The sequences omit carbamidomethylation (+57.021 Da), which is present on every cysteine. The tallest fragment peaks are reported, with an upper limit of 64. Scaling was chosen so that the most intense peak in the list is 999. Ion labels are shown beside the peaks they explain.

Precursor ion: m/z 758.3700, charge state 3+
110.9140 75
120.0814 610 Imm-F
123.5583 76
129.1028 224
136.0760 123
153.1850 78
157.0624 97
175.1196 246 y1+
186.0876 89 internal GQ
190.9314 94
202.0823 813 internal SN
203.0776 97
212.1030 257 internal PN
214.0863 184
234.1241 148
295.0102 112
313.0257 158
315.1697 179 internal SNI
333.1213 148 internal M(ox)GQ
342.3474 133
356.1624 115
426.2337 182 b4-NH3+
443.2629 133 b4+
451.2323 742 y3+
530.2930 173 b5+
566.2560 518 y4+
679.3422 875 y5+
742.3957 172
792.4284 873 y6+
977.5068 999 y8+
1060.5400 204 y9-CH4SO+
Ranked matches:
- KSNISPNFNFM(ox)GQLLDFER (fairly high)
Modified residues: oxidation on M11 | Elemental formula: C101H153N27O31S | Precursor mass error: -2.8 ppm | Intensity explained: 79% | Bonds covered: 8 of 18 | Residues the ladder does not order: K1-I4, P6-M11, G12-Q13, F17-E18

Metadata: This one is from Homo sapiens. Digestion enzyme: trypsin. Fragment ions were generated by HCD.